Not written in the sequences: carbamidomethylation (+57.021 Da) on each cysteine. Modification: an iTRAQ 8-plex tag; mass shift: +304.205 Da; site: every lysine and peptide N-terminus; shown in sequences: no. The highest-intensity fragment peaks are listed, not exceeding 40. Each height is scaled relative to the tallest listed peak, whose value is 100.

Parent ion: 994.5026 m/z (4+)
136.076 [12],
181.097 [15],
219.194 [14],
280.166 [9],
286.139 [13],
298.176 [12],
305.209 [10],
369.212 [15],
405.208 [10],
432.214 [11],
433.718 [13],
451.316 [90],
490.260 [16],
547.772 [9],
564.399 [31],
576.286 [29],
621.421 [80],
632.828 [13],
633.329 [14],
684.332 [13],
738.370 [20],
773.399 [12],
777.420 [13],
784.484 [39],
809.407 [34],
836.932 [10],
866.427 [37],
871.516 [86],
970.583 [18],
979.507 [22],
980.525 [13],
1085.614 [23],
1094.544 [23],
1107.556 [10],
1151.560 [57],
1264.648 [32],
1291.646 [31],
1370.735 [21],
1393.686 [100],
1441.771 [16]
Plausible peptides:
#1 DGNFAGLDGLEPTVAWENSQQAGDLDVSYGIK (confidence 99%)
Modifications: only the fixed ones
Formula: C161[13C]14H268N44[15N]2O59
Monoisotopic mass: 3973.9795 Da
Matched intensity: 82%
Bonds covered: 18 of 31
From protein: Uncharacterized protein (PHATRDRAFT_49286, B7GA37)
Residues: 68-99
Taxon: Phaeodactylum tricornutum
Neutral mass: 3973.981 Da
Peak labels: y1 = 451.316, y2 = 564.399, y3 = 621.421, y4 = 784.484, y5 = 871.516, y6 = 970.583, y7 = 1085.614, y10 = 1370.735, y11 = 1441.771, y17++ = 1107.556, y21++ = 1291.646, b4 = 738.370, b5 = 809.407, b6 = 866.427, b7 = 979.507, b8 = 1094.544, b9 = 1151.560, b10 = 1264.648, b11 = 1393.686, int PTV-H2O = 280.166, int GLD = 286.139, int PTV = 298.176, int PTVA = 369.212, int PTVAWE = 684.332, imm. Y = 136.076, cleaved tag = 305.209

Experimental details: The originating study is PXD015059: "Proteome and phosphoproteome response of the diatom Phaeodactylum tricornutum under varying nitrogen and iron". The specimen is from Phaeodactylum tricornutum. Conditions of this sample: material: cells. Protease used: trypsin. Analysis was carried out on LTQ Orbitrap Velos.